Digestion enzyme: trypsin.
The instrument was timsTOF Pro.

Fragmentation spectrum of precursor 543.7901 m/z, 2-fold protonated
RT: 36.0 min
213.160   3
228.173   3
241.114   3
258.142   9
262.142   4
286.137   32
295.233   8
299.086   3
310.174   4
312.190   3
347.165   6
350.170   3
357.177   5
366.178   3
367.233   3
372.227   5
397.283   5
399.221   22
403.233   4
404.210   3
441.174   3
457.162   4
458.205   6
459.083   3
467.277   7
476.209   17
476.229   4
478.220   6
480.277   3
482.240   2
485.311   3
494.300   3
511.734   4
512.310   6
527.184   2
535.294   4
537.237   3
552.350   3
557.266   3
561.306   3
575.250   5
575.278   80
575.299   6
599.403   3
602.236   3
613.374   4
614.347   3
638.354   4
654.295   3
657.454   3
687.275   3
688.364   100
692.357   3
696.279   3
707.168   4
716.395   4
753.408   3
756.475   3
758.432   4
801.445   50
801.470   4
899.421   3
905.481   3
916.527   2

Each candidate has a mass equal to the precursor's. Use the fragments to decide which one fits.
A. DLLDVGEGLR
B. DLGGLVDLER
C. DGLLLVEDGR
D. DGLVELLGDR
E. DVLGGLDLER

DGLLLVEDGR, listed as C.

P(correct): 99%
What each peak is: {"213.160": "int. LV", "258.142": "a3", "286.137": "b3", "347.165": "y3", "397.283": "int. GLLL", "399.221": "b4", "458.205": "y4-H2O", "476.209": "y4", "494.300": "b5-H2O", "512.310": "b5", "557.266": "y5-H2O", "575.278": "y5", "688.364": "y6", "801.445": "y7"}